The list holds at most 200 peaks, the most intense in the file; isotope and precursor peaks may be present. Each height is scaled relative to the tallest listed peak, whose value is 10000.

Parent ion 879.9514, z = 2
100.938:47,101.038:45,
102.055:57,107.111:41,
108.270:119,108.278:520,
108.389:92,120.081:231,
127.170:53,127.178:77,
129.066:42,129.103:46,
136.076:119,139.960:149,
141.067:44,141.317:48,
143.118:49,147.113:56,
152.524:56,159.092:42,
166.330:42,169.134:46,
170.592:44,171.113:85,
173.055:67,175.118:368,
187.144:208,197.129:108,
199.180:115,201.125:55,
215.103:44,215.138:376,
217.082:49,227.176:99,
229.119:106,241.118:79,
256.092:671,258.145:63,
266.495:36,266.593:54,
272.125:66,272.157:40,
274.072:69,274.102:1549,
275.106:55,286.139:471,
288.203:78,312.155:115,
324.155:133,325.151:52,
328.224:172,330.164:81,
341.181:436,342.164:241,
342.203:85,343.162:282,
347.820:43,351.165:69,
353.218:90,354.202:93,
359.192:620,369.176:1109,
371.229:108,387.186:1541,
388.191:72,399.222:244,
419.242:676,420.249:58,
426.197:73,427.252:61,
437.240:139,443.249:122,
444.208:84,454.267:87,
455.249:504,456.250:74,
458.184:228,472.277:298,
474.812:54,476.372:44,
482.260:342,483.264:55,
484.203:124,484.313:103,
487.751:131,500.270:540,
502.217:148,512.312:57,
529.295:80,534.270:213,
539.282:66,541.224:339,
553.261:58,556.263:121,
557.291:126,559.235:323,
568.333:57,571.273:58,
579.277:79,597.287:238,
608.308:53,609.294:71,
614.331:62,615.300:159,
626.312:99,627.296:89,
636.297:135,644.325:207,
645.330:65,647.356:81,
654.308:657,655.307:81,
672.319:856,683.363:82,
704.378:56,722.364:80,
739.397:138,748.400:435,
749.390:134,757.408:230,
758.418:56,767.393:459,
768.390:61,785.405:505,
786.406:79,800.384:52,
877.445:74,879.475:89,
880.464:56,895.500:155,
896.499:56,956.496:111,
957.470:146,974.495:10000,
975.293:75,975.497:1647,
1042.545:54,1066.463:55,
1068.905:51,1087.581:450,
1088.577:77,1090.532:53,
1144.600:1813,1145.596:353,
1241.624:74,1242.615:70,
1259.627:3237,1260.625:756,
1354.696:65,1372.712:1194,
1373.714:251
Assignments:
- 974.495: y8+
- 1259.627: y11+
- 1144.600: y10+
- 975.497: y8+ isotope
- 274.102: b3+
- 387.186: b4+
- 1372.712: y12+
- 369.176: b4-H2O+
- 672.319: b7+
- 1260.625: y11+ isotope
- 419.242: y3+
- 256.092: b3-H2O+
- 654.308: b7-H2O+
- 359.192: a4+
- 500.270: b5+
- 785.405: b8+
- 286.139: internal-IDG
- 767.393: b8-H2O+
- 1087.581: y9+
- 748.400: y6+
- 215.138: internal-TL
- 175.118: y1+
- 1145.596: y10+ isotope
- 482.260: b5-H2O+
- 472.277: a5+
- 1373.714: y12+ isotope
- 399.222: internal-LIDG
- 597.287: b6-H2O+
- 757.408: a8+
- 534.270: y4+
- 187.144: internal-TL-CO
- 644.325: a7+
- 328.224: internal-TLI
- 615.300: b6+
- 957.470: y8-NH3+
- 487.751: y8++
- 443.249: internal-DTLI
- 556.263: internal-PETLD
- 199.180: internal-LI-CO
- 312.155: internal-DTL-H2O
- 197.129: internal-TL-H2O
- 229.119: internal-ID
- 227.176: internal-LI
- 171.113: internal-GI
- 342.203: internal-LID
- 655.307: b7-H2O+ isotope
- 330.164: internal-DTL
- 647.356: y5+
- 786.406: b8+ isotope
- 288.203: y2+
- 1088.577: y9+ isotope
- 1241.624: y11-H2O+
- 877.445: y7+
- 388.191: b4+ isotope
- 173.055: b2+
- 1354.696: y12-H2O+
- 645.330: a7+ isotope
- 768.390: b8-H2O+ isotope
- 420.249: y3+ isotope
- 102.055: imm. E
- 758.418: a8+ isotope
- 201.125: internal-ID-CO
- 275.106: b3+ isotope
- 483.264: b5-H2O+ isotope
- 143.118: internal-GI-CO
- 217.082: internal-DT
ID: GDTLIDGIPETLDMLR - 0.99
PTMs: none | Monoisotopic mass: 1757.8870 Da | Precursor mass error: +0.7 ppm | Cleavages seen: 14 of 15 | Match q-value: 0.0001 | Order not fixed by the main ion series: G1-D2

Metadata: Sample origin: Marchantia polymorpha. Experimental condition: run type: fraction series; material: thallus with rhizoids; pooled conditions: Tak-1, Tak-2, Mpfer-1, Mpmri-1; extract: strong cation exchange fractionation; fraction: SCX fraction 6. Digestion enzyme: trypsin. The spectra come from Q Exactive Plus, and fragmentation was by HCD.